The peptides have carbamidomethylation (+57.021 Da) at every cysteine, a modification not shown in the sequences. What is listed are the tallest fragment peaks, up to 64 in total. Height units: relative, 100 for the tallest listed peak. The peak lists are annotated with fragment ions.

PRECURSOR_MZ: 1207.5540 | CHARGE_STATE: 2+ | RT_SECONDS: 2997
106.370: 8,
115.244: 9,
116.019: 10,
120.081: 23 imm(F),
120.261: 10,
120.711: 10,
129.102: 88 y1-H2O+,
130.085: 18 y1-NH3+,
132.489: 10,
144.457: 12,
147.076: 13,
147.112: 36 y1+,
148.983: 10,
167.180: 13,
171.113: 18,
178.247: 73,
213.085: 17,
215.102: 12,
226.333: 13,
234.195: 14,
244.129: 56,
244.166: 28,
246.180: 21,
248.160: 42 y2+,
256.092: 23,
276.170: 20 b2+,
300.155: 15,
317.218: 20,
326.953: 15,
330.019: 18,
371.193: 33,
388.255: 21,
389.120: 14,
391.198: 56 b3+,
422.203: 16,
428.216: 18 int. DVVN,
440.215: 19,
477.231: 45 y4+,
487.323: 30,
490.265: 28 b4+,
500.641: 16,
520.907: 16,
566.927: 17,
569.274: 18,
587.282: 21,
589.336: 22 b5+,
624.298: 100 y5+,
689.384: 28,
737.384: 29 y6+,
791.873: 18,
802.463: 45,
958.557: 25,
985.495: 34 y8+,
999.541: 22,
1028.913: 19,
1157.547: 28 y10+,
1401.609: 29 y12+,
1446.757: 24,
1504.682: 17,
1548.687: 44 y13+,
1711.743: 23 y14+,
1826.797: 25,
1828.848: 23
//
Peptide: FKDVVNYFDEGDTFIFNDTK
Confidence: 90%
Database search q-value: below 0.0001
Measured neutral mass: 2413.093 Da
Order taken from the database: F1-K2, D9-E10, G11-D12, T13-F14, N17-D18
Probably co-isolated: AVETWADMNYQM(+15.99)GVLSDVAAVK, 2+, precursor 1207.57. Ions: b2+ 171.113, y2+ 246.180, b3+ 300.155, y3+ 317.218, y4+ 388.255, y5+ 487.323, b5+ 587.282, y7+ 689.384, y8+ 802.463, y10+ 958.557

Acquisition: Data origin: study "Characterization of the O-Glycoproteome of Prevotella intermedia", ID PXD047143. In terms of species, the sample is from Prevotella intermedia ATCC 25611 = DSM 20706. Cells lysed and fractionated; SDS-PAGE into 12 gel segments, in-gel trypsin digestion; Dionex UHPLC with Orbitrap Fusion Lumos, FAIMS, HCD/CID/ETD/EThcD. Sample details: strain: ATCC 25611. Proteolysis: trypsin. Instrument for these spectra: Orbitrap Fusion Lumos.